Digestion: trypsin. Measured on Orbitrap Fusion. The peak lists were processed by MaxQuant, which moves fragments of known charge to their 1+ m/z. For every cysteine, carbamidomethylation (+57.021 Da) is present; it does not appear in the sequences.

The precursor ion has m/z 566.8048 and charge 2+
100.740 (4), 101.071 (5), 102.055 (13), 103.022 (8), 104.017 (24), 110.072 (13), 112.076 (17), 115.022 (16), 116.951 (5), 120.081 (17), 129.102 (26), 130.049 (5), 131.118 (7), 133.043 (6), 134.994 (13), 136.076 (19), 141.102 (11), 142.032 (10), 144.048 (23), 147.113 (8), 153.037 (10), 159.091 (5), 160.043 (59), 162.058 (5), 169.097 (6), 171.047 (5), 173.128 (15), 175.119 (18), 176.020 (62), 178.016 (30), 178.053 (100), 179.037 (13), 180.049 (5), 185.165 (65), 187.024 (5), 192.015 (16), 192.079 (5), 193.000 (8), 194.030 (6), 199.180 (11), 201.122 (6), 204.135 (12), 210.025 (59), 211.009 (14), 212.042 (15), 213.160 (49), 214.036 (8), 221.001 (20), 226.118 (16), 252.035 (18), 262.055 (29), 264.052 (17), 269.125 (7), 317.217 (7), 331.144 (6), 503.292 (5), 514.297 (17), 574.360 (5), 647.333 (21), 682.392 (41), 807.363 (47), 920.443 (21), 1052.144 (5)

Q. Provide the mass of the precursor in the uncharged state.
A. 1131.595 Da, which is the difference m/z − 1.00728 multiplied by 2.

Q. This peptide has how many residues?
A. 11 residues long.

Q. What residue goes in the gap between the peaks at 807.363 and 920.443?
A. The gap comes to 113.080. The residue that fits is leucine or isoleucine (L/I), residue mass 113.084.

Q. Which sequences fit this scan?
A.
#1 VLLCGSGELGK | 0.99

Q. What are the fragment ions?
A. 147.113: y1, 204.135: y2, 317.217: y3, 647.333: y7, 807.363: y8, 920.443: y9, 213.160: b2, 129.102: y1-H2O, 185.165: a2, 331.144: internal LCG, 102.055: E immonium, 133.043: C(cam) immonium